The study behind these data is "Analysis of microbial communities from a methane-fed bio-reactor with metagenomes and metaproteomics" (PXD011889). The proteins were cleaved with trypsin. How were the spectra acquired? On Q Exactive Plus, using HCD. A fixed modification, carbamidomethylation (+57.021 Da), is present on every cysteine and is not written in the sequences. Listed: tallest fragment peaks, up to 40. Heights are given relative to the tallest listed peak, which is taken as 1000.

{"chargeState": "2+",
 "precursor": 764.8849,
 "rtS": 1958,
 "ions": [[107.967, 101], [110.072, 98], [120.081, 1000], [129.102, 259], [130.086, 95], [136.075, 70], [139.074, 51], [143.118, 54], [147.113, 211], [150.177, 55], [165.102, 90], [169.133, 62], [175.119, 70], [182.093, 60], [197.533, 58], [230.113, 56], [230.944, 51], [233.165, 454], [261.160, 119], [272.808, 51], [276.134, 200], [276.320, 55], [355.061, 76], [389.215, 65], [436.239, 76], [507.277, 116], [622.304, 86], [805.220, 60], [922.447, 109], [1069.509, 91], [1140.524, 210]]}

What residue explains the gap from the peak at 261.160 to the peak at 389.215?
A difference of 128.055 is observed; it matches glutamine (Q), residue mass 128.059.

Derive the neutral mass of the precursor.
Multiplying (m/z − 1.00728) by 2 gives a neutral mass of 1527.755 Da.

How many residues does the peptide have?
Peptide length = 14 residues.

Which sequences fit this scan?
LFQAFTQADASTTK - confident, 99%

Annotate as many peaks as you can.
  120.08 imm. F
  129.10 y1-H2O
  130.09 y1-NH3
  147.11 y1
  230.11 internal-TQ
  233.17 a2
  261.16 b2
  276.13 internal-FQ
  389.22 b3
  436.24 y4
  507.28 y5
  622.30 y6
  922.45 y9
  1069.51 y10